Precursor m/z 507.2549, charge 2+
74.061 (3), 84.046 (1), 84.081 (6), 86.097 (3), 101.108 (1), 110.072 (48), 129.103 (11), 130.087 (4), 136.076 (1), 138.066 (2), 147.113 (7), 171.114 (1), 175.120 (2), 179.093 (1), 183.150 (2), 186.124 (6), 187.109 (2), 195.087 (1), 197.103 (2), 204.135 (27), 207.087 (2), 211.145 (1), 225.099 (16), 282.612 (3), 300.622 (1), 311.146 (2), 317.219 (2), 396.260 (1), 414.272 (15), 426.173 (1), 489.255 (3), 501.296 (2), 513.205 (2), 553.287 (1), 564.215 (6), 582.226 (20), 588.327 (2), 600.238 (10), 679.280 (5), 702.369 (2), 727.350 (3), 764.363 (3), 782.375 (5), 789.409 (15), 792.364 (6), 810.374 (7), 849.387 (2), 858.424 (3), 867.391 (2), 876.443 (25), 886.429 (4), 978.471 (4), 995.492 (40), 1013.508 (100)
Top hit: HSSNSSPIGK
Assignment confidence: secure
Also possible: none in contention
Chemical formula: C41H68N14O16
Calculated monoisotopic mass: 1012.4938 Da
Matched intensity: 58%
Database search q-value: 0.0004
Measured neutral mass: 1012.495 Da
Peak labels:
74.061 3 ?
84.046 1 ?
84.081 6 Imm-K-NH3
86.097 3 Imm-L/I
101.108 1 Imm-K
110.072 48 Imm-H
129.103 11 y1-H2O
130.087 4 y1-NH3
136.076 1 ?
138.066 2 ?
147.113 7 y1
171.114 1 int(IG)
175.120 2 ?
179.093 1 ?
183.150 2 int(PI-CO)
186.124 6 y2-H2O
187.109 2 y2-NH3
195.087 1 ?
197.103 2 a2
204.135 27 y2
207.087 2 b2-H2O
211.145 1 int(PI)
225.099 16 b2
282.612 3 ?
300.622 1 b6^2
311.146 2 ?
317.219 2 y3
396.260 1 y4-H2O
414.272 15 y4
426.173 1 b4
489.255 3 ?
501.296 2 ?
513.205 2 b5
553.287 1 ?
564.215 6 ?
582.226 20 b6-H2O
588.327 2 ?
600.238 10 b6
679.280 5 b7-H2O
702.369 2 ?
727.350 3 ?
764.363 3 ?
782.375 5 a8
789.409 15 y8
792.364 6 b8-H2O
810.374 7 b8
849.387 2 b9-H2O
858.424 3 y9-H2O
867.391 2 b9
876.443 25 y9
886.429 4 ?
978.471 4 ?
995.492 40 ?
1013.508 100 ?

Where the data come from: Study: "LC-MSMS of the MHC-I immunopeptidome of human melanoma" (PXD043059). The sample was obtained from Homo sapiens. Conditions of this sample: extract: MHC class I immunoprecipitated peptides. Proteolytic digestion was not part of the sample preparation. The instrument was orbitrap.